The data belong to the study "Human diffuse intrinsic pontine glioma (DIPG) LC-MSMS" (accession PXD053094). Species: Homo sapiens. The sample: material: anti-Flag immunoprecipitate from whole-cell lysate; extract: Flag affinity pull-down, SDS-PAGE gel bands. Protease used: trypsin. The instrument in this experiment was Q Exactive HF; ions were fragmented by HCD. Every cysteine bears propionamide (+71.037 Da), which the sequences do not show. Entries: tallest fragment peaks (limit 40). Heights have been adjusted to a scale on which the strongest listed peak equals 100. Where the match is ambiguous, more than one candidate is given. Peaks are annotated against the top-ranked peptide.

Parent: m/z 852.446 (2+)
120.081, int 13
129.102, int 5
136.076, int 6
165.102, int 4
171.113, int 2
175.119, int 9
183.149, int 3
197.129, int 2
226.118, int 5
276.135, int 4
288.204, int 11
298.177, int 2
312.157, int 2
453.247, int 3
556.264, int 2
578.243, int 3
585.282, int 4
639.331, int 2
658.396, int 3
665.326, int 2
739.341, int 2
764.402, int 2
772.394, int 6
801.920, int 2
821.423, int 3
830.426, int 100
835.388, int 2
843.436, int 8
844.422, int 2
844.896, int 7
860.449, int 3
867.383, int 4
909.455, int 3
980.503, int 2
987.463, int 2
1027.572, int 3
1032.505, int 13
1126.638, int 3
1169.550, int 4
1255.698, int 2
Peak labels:
- 120.081: F immonium
- 171.113: a2
- 175.119: y1
- 298.177: b3
- 578.243: b5
- 801.920: y15++
- 843.436: precursor-H2O++
- 1027.572: y10
- 1126.638: y11
Hits:
1. TPVEEVPAAIAPFQGR with a sodium ion in place of a proton (+21.982 Da) (unlocalised) | tentative